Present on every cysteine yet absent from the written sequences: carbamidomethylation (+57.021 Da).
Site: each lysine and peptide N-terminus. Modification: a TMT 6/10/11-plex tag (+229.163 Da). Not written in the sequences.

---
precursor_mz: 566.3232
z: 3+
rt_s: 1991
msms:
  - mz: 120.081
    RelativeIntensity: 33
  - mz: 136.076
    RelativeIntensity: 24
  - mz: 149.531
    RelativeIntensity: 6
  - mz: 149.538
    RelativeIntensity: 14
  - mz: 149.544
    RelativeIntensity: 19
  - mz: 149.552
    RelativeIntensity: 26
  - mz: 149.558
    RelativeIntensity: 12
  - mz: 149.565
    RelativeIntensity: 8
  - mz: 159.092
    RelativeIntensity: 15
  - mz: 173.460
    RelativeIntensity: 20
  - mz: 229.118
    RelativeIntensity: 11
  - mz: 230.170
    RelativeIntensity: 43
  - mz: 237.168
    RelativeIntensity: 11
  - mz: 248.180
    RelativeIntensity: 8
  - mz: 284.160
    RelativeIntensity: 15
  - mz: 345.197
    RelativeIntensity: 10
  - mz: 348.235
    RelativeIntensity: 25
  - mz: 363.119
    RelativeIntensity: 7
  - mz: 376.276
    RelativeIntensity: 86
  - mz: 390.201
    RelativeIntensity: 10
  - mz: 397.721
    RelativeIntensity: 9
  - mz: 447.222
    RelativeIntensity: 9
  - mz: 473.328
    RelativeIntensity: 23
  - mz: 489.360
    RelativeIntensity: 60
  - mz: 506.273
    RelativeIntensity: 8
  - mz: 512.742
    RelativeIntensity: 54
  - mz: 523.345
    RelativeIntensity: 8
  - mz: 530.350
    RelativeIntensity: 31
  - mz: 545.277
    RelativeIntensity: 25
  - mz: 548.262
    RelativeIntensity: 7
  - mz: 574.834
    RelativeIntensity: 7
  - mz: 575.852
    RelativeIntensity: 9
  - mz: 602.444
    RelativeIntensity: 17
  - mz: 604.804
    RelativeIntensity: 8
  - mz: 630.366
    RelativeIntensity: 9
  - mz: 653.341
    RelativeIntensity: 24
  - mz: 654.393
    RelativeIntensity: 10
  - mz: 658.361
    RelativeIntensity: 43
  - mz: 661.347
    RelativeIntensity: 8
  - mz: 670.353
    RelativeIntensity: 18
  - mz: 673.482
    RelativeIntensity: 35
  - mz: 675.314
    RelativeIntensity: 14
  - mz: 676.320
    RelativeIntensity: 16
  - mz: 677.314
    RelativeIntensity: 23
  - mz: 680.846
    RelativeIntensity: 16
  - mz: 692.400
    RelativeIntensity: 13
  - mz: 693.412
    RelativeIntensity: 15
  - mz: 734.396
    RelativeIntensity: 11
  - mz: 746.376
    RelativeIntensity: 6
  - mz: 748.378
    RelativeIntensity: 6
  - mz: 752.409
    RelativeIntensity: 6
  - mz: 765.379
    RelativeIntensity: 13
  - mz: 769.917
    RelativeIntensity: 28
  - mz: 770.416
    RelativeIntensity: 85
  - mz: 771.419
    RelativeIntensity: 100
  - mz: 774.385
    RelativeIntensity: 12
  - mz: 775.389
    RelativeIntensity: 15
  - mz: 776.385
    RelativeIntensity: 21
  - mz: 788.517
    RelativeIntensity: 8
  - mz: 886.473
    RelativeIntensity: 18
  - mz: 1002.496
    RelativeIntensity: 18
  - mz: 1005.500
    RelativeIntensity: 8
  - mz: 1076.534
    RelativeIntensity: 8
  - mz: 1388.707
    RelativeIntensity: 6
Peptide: CGPMVLDALIK, carrying a sodium ion in place of a proton (+21.982 Da) at an undetermined site
ID confidence: 90%
Protein: Succinate dehydrogenase [ubiquinone] iron-sulfur subunit, mitochondrial (SDHB, P21912); Position in protein: 68-78; Protein's organism: Homo sapiens; Measured neutral mass: 1695.948 Da
Identified fragments: 230.17 [tag ion]; 376.28 [y1]; 390.20 [b1]; 447.22 [b2]; 489.36 [y2]; 602.44 [y3]; 673.48 [y4]; 675.31 [b4]; 774.39 [b5]

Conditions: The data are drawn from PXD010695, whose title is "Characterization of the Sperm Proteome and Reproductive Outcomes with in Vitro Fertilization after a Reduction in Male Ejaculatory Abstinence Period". The sample is from Homo sapiens. Sample details: material: sperm from semen; clinical group: normal. Proteolysis was carried out with trypsin. The instrument in this experiment was Orbitrap Fusion; ions were fragmented by HCD.